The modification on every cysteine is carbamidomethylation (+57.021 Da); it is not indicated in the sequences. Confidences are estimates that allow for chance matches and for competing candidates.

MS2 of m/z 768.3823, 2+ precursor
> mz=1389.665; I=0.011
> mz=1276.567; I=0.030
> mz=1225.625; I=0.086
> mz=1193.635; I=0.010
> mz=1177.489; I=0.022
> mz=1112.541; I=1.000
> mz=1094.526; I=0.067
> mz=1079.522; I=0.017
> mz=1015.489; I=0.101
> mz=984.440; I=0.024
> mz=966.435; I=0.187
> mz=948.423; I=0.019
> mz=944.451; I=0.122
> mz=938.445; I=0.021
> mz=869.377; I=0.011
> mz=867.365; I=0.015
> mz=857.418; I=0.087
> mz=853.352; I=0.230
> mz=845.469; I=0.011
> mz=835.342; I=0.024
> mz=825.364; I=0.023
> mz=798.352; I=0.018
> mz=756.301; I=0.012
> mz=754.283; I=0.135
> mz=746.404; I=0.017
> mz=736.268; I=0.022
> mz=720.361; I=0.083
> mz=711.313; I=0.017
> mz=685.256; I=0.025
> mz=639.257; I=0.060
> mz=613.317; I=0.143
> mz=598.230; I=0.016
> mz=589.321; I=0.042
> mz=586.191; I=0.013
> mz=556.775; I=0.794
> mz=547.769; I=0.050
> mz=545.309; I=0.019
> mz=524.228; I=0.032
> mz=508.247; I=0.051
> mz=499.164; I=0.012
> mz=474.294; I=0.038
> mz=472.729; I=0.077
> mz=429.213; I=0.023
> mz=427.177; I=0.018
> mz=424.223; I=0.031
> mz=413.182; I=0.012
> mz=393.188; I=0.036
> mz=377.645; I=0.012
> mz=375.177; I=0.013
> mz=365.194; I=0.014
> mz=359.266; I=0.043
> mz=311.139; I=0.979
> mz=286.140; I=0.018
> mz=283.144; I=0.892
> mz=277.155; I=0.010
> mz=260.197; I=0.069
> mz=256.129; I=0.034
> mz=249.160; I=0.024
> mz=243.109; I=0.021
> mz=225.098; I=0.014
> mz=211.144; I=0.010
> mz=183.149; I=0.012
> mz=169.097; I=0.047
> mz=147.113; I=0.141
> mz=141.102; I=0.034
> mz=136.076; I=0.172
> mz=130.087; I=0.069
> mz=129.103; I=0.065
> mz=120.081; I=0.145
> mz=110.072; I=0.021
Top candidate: FYIPASHMDDVLK
How sure: 99%
Runners-up: n/a
Share of listed intensity explained: 85%; Bonds covered: 11 of 12; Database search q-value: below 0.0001; Protein's organism: Photorhabdus laumondii; Order taken from the database: F1-Y2
Fragment assignments:
110.072,Imm-H
120.081,Imm-F
129.103,y1-H2O
130.087,y1-NH3
136.076,Imm-Y
141.102,int. PA-CO
147.113,y1
169.097,int. PA
183.149,int. IP-CO
211.144,int. IP
225.098,int. SH
249.160,int. YI-CO
256.129,int. PAS
260.197,y2
277.155,int. YI
283.144,a2
311.139,b2
359.266,y3
393.188,int. PASH
424.223,b3
427.177,int. ASHM
429.213,y7++
472.729,y8++
474.294,y4
499.164,int. HMDD
508.247,y9++
524.228,int. PASHM
547.769,y10-H2O++
556.775,y10++
589.321,y5
613.317,y11++
639.257,int. PASHMD
720.361,y6
857.418,y7
944.451,y8
1015.489,y9
1094.526,y10-H2O
1112.541,y10
1177.489,b10
1225.625,y11
1276.567,b11

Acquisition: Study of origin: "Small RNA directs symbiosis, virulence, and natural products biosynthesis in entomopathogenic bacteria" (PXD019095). Taxon: Photorhabdus laumondii. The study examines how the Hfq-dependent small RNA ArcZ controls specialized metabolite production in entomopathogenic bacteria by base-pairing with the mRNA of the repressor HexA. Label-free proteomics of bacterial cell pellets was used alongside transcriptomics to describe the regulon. Protein cleavage by trypsin. Note that the instrument was Q Exactive.